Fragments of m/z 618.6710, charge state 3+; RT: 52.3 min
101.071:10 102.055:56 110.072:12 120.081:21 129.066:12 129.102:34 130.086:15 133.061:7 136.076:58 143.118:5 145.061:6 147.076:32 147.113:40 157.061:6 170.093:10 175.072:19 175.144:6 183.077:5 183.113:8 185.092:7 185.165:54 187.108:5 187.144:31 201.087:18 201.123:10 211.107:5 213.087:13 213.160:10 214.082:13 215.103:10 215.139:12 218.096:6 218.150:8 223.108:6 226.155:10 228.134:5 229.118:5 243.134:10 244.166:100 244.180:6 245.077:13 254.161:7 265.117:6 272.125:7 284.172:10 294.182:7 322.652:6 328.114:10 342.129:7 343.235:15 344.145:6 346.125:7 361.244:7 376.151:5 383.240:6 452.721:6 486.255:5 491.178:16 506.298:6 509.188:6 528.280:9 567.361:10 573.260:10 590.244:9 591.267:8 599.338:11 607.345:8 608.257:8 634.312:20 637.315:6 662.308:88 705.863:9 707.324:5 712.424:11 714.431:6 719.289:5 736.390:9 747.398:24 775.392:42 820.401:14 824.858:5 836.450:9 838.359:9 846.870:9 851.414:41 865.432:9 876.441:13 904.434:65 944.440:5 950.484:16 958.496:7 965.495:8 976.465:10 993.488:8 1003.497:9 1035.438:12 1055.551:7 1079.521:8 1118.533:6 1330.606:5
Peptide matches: {"KDELLLSPDEFAIVHK": "90%"}
Modifications: none
Chemical formula: C85H136N20O26
Monoisotopic mass: 1852.9935 Da
Precursor mass error: -1.2 ppm
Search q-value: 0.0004
Species: Mycobacterium tuberculosis
Annotated peaks: 102.055: immonium E; 110.072: immonium H; 120.081: immonium F; 129.102: y1-H2O; 130.086: y1-NH3; 147.113: y1; 284.172: y2; 383.240: y3; 486.255: b4; 528.280: y9 2+; 567.361: y5; 599.338: b5; 712.424: b6; 714.431: y6; 736.390: b13 2+; 958.496: y8; 1055.551: y9

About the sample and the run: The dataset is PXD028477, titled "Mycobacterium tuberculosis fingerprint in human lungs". The study's record names Homo sapiens and Mycobacterium tuberculosis H37Rv. EBC lyophilised; 35 µg protein in 5% SDS, TCEP/chloroacetamide, S-Trap trypsin digestion; nanoLC C18 50 cm, 60 min gradient, Q Exactive HF-X DDA top12 HCD; Mascot search against human and M. tuberculosis H37Rv. The sample: material: exhaled breath condensate; extract: total protein, trypsin digest. Enzymatic digestion was performed using trypsin. Acquisition instrument: Q Exactive HF-X.